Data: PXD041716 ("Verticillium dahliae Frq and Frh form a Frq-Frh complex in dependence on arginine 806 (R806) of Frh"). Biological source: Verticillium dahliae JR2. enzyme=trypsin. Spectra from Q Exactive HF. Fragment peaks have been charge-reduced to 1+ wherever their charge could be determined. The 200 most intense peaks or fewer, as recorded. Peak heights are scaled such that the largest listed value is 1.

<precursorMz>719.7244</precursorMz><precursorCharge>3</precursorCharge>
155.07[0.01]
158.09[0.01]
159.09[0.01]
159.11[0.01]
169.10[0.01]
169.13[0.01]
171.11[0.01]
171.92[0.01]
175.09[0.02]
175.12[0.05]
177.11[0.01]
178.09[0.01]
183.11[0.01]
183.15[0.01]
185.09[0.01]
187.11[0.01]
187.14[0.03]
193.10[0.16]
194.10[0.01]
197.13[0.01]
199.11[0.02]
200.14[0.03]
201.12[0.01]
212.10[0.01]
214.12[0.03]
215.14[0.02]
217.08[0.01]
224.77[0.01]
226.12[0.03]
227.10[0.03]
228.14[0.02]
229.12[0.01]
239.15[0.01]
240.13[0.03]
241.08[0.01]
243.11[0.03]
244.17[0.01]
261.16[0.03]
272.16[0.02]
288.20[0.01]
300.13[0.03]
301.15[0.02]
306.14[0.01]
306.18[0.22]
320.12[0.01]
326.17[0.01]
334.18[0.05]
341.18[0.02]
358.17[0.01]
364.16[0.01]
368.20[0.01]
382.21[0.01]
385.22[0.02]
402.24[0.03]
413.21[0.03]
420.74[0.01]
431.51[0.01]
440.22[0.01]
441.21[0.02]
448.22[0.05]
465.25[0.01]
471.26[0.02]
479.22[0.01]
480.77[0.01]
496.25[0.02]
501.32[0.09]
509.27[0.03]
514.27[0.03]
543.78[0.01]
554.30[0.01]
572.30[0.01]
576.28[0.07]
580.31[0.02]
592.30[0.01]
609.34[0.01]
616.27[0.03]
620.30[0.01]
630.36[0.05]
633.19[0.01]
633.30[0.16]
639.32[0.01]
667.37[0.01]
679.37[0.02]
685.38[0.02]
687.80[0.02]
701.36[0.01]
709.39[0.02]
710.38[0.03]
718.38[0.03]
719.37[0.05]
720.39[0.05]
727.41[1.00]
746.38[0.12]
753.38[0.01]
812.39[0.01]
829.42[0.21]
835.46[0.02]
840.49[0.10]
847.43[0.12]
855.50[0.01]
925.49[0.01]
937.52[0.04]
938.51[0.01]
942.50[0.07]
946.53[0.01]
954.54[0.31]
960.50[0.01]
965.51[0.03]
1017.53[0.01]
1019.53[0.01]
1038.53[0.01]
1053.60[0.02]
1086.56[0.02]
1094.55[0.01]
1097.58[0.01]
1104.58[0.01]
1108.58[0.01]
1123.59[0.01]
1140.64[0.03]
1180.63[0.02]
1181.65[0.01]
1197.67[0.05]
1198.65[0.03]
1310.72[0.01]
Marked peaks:
175.12  y1 +R
288.20  y2 +L
402.24  y3 +N
501.32  y4 +V
630.36  y5 +E
727.41  y6 +P
840.49  y7 +L
420.74  y7 2+
954.54  y8 +N
1053.60  y9 +V
1140.64  y10 +S
1197.67  y11 +G
334.18  b2 +(cam)-YI
448.22  b3 +N
576.28  b4 +Q
633.30  b5 +G
746.38  b6 +I
847.43  b7 +T
1017.53  b9 +LG
1104.58  b10 +S
158.09  y1-NH3
385.22  y3-NH3
710.38  y6-NH3
937.52  y8-NH3
1180.63  y11-NH3
616.27  b5-NH3
829.42  b7-H2O
942.50  b8-H2O
1086.56  b10-H2O
193.10  a1
306.18  a2
718.38  a6
159.11  int(SV-CO)
169.10  int(SV-H2O)
171.11  int(GI)
187.11  int(SV)
187.14  int(IT-CO)
197.13  int(IT-H2O)
199.11  int(PE-CO)
200.14  int(IN-CO)
201.12  int(EV-CO)
214.12  int(VN)
215.14  int(IT)
227.10  int(PE)
228.14  int(IN)
229.12  int(EV)
243.11  int(NQ)
272.16  int(GIT)
300.13  int(NQG)
301.15  int(SVN)
326.17  int(PEV)
358.17  int(GSVN)
413.21  int(INQG)
440.22  int(PEVN)
194.10  a1 isotope
Match: (cam)-YINQGITLGSVNLPEVNLR
Chance of being right: 75%